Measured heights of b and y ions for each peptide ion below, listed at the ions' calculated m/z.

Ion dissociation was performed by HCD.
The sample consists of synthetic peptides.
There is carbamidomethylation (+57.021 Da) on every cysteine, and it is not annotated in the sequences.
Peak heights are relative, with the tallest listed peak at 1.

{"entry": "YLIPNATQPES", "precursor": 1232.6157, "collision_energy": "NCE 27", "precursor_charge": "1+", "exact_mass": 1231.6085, "mz": [843.384,901.478,332.145,672.372,956.468,460.204,773.419,277.155,601.334,1127.573,390.239,632.289,561.251,998.531,235.092,487.292,746.332], "intensity": [1.00,0.40,0.16,0.14,0.10,0.10,0.07,0.07,0.04,0.03,0.03,0.02,0.02,0.01,0.01,0.01,0.01], "annotation": ["y8","b8","y3","b6","y9","y4","b7","b2","b5","b10","b3","y6","y5","b9","y2","b4","y7"]}

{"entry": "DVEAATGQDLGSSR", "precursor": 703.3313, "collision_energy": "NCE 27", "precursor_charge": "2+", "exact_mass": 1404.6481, "mz": [920.443,819.396,991.480,344.145,215.103,1062.517,415.182,406.204,486.219,634.315,587.267,1191.560,762.374,519.289,596.284,349.183,460.725,262.151,531.762,496.244,175.119,887.374,644.289,1000.458,772.347], "intensity": [1.00,0.86,0.63,0.50,0.49,0.45,0.41,0.25,0.25,0.21,0.20,0.18,0.18,0.16,0.08,0.07,0.06,0.05,0.04,0.03,0.03,0.02,0.02,0.02,0.01], "annotation": ["y9","y8","y10","b3","b2","y11","b4","y4","b5","y6","b6","y12","y7","y5","y12++","y3","y9++","y2","y11++","y10++","y1","b9","b7","b10","b8"]}

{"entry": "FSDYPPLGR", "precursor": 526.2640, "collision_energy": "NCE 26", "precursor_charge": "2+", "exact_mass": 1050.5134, "mz": [539.330,350.135,817.420,702.393,904.452,235.108,442.277,270.169,513.198,351.700,232.140,610.251,175.119,345.224,820.388,452.730,221.642,409.214], "intensity": [1.00,0.35,0.29,0.18,0.14,0.14,0.13,0.13,0.06,0.02,0.02,0.02,0.01,0.01,0.01,0.01,0.01,0.01], "annotation": ["y5","b3","y7","y6","y8","b2","y4","y5++","b4","y6++","y2","b5","y1","y3","b7","y8++","y4++","y7++"]}

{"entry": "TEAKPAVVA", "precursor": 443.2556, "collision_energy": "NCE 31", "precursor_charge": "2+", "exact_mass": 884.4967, "mz": [697.388,189.123,231.098,598.320,302.135,456.282], "intensity": [1.00,0.55,0.53,0.26,0.19,0.16], "annotation": ["b7","y2","b2","b6","b3","y5"]}

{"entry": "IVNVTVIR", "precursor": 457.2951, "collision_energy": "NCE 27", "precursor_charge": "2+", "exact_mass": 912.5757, "mz": [701.430,488.319,213.160,587.388,800.499,327.203,387.271,175.119,288.203,426.271,400.753,351.219,527.319,294.197,244.663,626.387], "intensity": [1.00,0.27,0.25,0.15,0.13,0.12,0.05,0.04,0.02,0.01,0.01,0.01,0.01,0.01,0.01,0.01], "annotation": ["y6","y4","b2","y5","y7","b3","y3","y1","y2","b4","y7++","y6++","b5","y5++","y4++","b6"]}

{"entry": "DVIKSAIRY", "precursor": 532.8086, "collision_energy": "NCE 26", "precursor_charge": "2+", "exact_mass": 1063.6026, "mz": [609.336,737.430,425.761,215.103,850.515,369.219,475.295,442.272,522.303,328.187,182.081,543.314,338.182,456.282,614.351,727.435], "intensity": [1.00,0.73,0.69,0.36,0.29,0.26,0.19,0.19,0.17,0.16,0.09,0.04,0.04,0.02,0.02,0.02], "annotation": ["y5","y6","y7++","b2","y7","y6++","y8++","b8++","y4","b3","y1","b5","y2","b4","b6","b7"]}

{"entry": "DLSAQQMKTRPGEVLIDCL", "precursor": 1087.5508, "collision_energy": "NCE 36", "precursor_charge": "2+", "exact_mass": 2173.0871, "mz": [229.118,292.133,316.150,827.933,1272.662,721.856,941.988,1159.589,1400.757,515.246,387.187,771.391,407.159,643.305,1171.614,884.475,1030.037,520.244,1015.513,657.335,973.495,774.345,1442.706,633.328,1003.488,1531.797,929.979,1022.004,580.298,732.396], "intensity": [1.00,0.83,0.83,0.54,0.44,0.41,0.39,0.37,0.34,0.31,0.31,0.30,0.28,0.27,0.22,0.17,0.15,0.14,0.14,0.13,0.12,0.10,0.10,0.09,0.09,0.09,0.08,0.07,0.05,0.04], "annotation": ["b2","y2","b3","b15++","y11","b13++","b17++","b10","y12","b5","b4","b14++","y3","b6","y10","b16++","y18++","y4","y9","b12++","y17++","b7","b13","y5","b9","y13","y16++","b18++","b10++","y6"]}

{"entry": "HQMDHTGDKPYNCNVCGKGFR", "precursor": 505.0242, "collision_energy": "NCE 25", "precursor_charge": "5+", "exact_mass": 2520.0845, "mz": [624.954,325.129,591.272,512.192,379.209,549.253,375.653,606.274,491.224,564.325,724.356,736.332,566.896,437.524,469.237,266.125], "intensity": [1.00,0.76,0.66,0.45,0.44,0.38,0.37,0.32,0.27,0.26,0.24,0.24,0.23,0.14,0.13,0.09], "annotation": ["y16+++","b5++","y15+++","b4","y3","y9++","b6++","y10++","y12+++","y5","y6","y12++","b14+++","b11+++","y8++","b2"]}

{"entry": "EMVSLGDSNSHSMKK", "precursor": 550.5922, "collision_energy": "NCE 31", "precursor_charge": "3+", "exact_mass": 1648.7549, "mz": [645.809,545.751,602.293,695.343,261.090,459.727,1090.495,147.113,517.240,918.446,493.280,630.339,717.371,275.208,831.414,760.863,1203.579,406.248,1033.473,360.159,416.211,359.189], "intensity": [1.00,0.98,0.47,0.35,0.20,0.16,0.16,0.16,0.08,0.07,0.07,0.06,0.05,0.05,0.03,0.02,0.02,0.02,0.02,0.02,0.01,0.01], "annotation": ["y12++","y10++","y11++","y13++","b2","y8++","y10","y1","y9++","y8","y4","y5","y6","y2","y7","y14++","y11","y3","y9","b3","y7++","y6++"]}

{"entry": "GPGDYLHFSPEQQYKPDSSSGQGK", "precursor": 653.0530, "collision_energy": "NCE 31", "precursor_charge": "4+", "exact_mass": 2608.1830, "mz": [862.390,819.044,818.384,861.900,155.081,935.434,669.645,650.310,204.134,1003.964,545.925,705.336,990.485,431.699,327.130,1153.548,974.437,740.336,212.103,495.746,765.337,476.246,761.694,769.858,147.113,810.360,389.214,563.278,707.340,487.722,800.036,370.672,641.307,603.277,444.206,1200.532,887.405,600.770,664.799,332.193,728.828,577.278,1071.489,490.193,851.394,1281.607,536.248,574.936], "intensity": [1.00,0.38,0.32,0.22,0.22,0.20,0.14,0.13,0.12,0.11,0.11,0.10,0.09,0.09,0.08,0.07,0.07,0.07,0.06,0.06,0.06,0.05,0.05,0.05,0.04,0.04,0.04,0.04,0.04,0.04,0.04,0.04,0.02,0.02,0.02,0.02,0.02,0.02,0.02,0.02,0.02,0.02,0.01,0.01,0.01,0.01,0.01,0.01], "annotation": ["y9","y22+++","y15++","y16++","b2","y17++","y18+++","y7","y2","y18++","y15+++","y13++","y10","y9++","b4","y11","b9","b7","b3","y10++","y8","y5","y20+++","y14++","y1","b14++","y4","y6","y19+++","b9++","y21+++","b7++","y12++","b6","b8++","b11","b8","b11++","b12++","y3","b13++","y11++","b10","b5","y23+++","y12","b10++","y16+++"]}

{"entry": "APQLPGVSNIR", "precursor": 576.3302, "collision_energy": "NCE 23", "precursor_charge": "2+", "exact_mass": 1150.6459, "mz": [742.421,410.240,540.812,297.156,855.505,983.563,371.714,645.368,492.285,489.278,169.097,663.382,507.293,428.256,175.119,588.346,977.541,402.246,564.314,288.203], "intensity": [1.00,0.49,0.23,0.14,0.13,0.07,0.06,0.04,0.04,0.04,0.04,0.02,0.02,0.01,0.01,0.01,0.01,0.01,0.01,0.01], "annotation": ["y7","b4","y10++","b3","y8","y9","y7++","y6","y9++","y4","b2","b7","b5","y8++","y1","y5","b10","y3","b6","y2"]}

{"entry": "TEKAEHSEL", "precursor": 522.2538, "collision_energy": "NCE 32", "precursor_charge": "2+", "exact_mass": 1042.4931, "mz": [813.410,132.102,231.098,392.185,407.209,696.331,685.315,783.363], "intensity": [1.00,0.75,0.69,0.50,0.45,0.42,0.42,0.36], "annotation": ["y7","y1","b2","b7++","y7++","b6","y6","b7"]}

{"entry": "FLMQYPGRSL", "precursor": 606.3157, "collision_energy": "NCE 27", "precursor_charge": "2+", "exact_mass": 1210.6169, "mz": [529.309,951.472,692.373,820.431,261.160,476.239,520.259,392.200,683.322,1064.556,432.257,265.158,410.719,346.690,993.497,497.252,219.134,132.102,540.768,375.235], "intensity": [1.00,0.70,0.69,0.52,0.50,0.09,0.08,0.05,0.05,0.05,0.04,0.03,0.02,0.02,0.01,0.01,0.01,0.01,0.01,0.01], "annotation": ["y5","y8","y6","y7","b2","y8++","b4","b3","b5","y9","y4","y5++","y7++","y6++","b8","b8++","y2","y1","b9++","y3"]}